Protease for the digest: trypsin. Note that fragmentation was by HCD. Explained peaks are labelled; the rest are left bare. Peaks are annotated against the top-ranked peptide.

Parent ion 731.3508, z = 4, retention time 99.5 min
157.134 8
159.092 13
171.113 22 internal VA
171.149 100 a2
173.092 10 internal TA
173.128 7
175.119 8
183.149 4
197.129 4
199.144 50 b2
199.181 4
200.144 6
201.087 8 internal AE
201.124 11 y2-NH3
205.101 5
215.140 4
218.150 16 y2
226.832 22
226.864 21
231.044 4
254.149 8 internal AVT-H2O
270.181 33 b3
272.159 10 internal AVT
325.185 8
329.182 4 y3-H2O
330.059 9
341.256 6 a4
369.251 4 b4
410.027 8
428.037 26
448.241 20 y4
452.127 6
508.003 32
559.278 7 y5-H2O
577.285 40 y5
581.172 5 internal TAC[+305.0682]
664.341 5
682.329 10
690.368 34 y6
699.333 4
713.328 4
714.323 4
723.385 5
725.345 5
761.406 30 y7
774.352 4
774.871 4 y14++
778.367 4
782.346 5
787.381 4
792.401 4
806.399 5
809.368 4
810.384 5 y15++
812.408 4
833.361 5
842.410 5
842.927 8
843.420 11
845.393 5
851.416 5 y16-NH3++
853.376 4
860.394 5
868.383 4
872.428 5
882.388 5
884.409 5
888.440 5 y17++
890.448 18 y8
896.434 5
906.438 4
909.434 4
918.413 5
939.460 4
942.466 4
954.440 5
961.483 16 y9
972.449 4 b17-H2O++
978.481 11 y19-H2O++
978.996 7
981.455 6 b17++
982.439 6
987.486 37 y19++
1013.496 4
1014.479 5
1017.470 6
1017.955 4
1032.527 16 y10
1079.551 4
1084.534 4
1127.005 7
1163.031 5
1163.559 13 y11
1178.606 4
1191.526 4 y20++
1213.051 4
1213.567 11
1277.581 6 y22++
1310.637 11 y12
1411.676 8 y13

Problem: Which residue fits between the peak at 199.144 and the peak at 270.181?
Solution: A gap of 71.037 fits alanine (A), residue mass 71.037.

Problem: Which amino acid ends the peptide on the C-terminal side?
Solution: Lysine, symbol K.

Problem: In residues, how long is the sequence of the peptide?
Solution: Residue count: 26.

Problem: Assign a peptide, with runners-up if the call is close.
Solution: VVAVTAC[+305.0682]PTGVAHTFMAAEAIETEAK (confidence 90%)

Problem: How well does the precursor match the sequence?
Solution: By calculation the m/z is 731.3475, which means an error of +4.5 ppm.

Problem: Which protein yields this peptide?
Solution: PTS system fructose-specific EIIB'BC component (fruA, P20966), residues 106 to 131.